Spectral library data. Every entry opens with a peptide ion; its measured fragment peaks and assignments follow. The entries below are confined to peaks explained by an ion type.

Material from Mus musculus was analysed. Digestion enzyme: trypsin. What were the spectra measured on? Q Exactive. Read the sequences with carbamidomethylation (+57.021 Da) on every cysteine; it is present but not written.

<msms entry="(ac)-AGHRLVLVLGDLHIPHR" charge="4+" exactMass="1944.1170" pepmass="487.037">
<mz>175.118 185.163 213.158 223.154 232.621 251.150 286.139 289.162 330.190 338.695 395.240 409.228 444.775 472.756 501.315 522.314 529.294 577.321 587.338 659.365 676.388 789.468 888.538 1173.678</mz>
<h>0.39 0.19 0.11 0.07 0.09 0.17 0.09 0.17 0.13 0.28 0.24 1.00 0.13 0.15 0.09 0.35 0.17 0.12 0.21 0.13 0.16 0.19 0.13 0.14</h>
<assignment>"y(1)+" "int LV-CO" "int LV" "int LH-CO" "b(4)++" "int LH" "int LGD" "b(5)++" "y(5)++" "b(6)++" "b(7)++" "y(3)+" "b(8)++" "y(8)++" "b(9)++" "y(4)+" "y(9)++" "b(5)+" "b(11)++" "y(5)+" "b(6)+" "b(7)+" "b(8)+" "b(11)+"</assignment>
</msms>
ID confidence: confident, 99%